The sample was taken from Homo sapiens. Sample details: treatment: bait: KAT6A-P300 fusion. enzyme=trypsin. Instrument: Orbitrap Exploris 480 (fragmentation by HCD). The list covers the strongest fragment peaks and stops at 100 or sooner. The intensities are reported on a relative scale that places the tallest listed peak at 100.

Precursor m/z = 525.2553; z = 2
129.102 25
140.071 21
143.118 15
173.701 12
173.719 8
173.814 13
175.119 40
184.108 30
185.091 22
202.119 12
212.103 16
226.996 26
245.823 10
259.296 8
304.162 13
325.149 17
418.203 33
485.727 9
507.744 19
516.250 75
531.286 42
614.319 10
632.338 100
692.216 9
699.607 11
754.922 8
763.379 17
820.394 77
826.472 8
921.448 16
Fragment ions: y1 +R at 175.119; y2 +E at 304.162; y3 +N at 418.203; y4 +L at 531.286; y5 +T at 632.338; y6 +M at 763.379; y7 +G at 820.394; y8 +T at 921.448; y5-18 at 614.319; b2-18 at 212.103; a2 at 202.119; p-18^2 at 516.250
Rank 1: QTGMTLNER
Estimated confidence: near certain, 99%
Theoretical neutral mass: 1048.4971 Da
Share of listed intensity explained: 62%
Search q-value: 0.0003
Source protein: UAP56-interacting factor (FYTTD1, Q96QD9)
Residues: 286-294
Organism: Homo sapiens
Order not shown by the fragments: none